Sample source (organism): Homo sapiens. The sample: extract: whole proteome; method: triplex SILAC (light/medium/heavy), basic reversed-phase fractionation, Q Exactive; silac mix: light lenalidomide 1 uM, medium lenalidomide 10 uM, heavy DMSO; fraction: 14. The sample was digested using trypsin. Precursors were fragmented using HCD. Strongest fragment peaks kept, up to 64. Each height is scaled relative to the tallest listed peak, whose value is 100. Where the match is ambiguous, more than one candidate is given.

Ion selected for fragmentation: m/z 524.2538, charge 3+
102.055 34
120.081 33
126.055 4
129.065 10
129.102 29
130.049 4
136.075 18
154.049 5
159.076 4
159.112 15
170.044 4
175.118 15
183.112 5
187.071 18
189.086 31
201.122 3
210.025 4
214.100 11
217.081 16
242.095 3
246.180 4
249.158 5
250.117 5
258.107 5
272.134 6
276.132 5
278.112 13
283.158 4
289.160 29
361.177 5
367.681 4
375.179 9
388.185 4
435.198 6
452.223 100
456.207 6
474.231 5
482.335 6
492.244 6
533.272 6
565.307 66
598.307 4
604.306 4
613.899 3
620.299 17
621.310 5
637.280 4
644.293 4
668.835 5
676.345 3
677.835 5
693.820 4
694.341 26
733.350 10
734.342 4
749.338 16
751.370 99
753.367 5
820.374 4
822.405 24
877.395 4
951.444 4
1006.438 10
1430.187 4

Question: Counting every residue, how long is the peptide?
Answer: The peptide has 13 residues.

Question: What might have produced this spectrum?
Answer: SEKFQEAGELYNR (99%)

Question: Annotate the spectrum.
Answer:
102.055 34 immonium E
120.081 33 immonium F
126.055 4 n/a
129.065 10 internal AG
129.102 29 n/a
130.049 4 n/a
136.075 18 immonium Y
154.049 5 n/a
159.076 4 internal GE-CO
159.112 15 n/a
170.044 4 n/a
175.118 15 y1
183.112 5 n/a
187.071 18 internal GE
189.086 31 a2
201.122 3 n/a
210.025 4 n/a
214.100 11 n/a
217.081 16 b2
242.095 3 n/a
246.180 4 n/a
249.158 5 n/a
250.117 5 internal YN-CO
258.107 5 internal QE
272.134 6 y2-NH3
276.132 5 internal FQ
278.112 13 internal YN
283.158 4 y4 2+
289.160 29 y2
361.177 5 n/a
367.681 4 y6-NH3 2+
375.179 9 b6 2+
388.185 4 n/a
435.198 6 y3-NH3
452.223 100 y3
456.207 6 n/a
474.231 5 b4-H2O
482.335 6 n/a
492.244 6 b4
533.272 6 internal EKFQ
565.307 66 y4
598.307 4 n/a
604.306 4 n/a
613.899 3 n/a
620.299 17 b5
621.310 5 n/a
637.280 4 n/a
644.293 4 n/a
668.835 5 y11-H2O 2+
676.345 3 y5-H2O
677.835 5 y11 2+
693.820 4 n/a
694.341 26 y5
733.350 10 y6-H2O
734.342 4 y6-NH3
749.338 16 b6
751.370 99 y6
753.367 5 n/a
820.374 4 b7
822.405 24 y7
877.395 4 b8
951.444 4 y8
1006.438 10 b9
1430.187 4 n/a

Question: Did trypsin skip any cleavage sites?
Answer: 1, on the C-terminal side of K3.

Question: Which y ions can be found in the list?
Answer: y1, y2, y3, y4, y5, y6, y7, y8 and y11.